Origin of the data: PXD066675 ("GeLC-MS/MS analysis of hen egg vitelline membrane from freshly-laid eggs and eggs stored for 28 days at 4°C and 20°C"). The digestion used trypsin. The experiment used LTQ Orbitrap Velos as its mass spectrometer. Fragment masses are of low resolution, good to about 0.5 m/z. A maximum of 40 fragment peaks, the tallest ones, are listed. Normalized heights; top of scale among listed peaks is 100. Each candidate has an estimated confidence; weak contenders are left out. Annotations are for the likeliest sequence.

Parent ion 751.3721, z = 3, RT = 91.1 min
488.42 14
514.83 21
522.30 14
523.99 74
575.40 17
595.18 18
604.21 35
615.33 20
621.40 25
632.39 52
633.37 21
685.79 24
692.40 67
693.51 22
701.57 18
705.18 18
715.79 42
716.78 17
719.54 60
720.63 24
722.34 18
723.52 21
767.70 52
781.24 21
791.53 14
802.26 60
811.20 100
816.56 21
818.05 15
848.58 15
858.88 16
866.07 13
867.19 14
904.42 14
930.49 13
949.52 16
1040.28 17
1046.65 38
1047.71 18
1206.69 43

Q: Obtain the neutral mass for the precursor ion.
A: Neutral mass: 2251.094 Da; formula: (m/z − 1.00728) × 3.

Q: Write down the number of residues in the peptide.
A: Length: 20 residues.

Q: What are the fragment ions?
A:
y4	522.30
y5	621.40
y6	692.40
y7	791.53
y8	848.58
y9	949.52
y10	1046.65
y10++	523.99
y14++	767.70
y15++	811.20
b5	632.39
b7	816.56
b10	1206.69
b10++	604.21
b14++	781.24
b16++	866.07
y10-H2O++	514.83
b5-NH3	615.33
b5 isotope	633.37
y6 isotope	693.51
y10 isotope	1047.71

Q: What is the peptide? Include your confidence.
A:
- QVYQISPFNEPTGVAVM(+15.99)EAR (confident, 99%)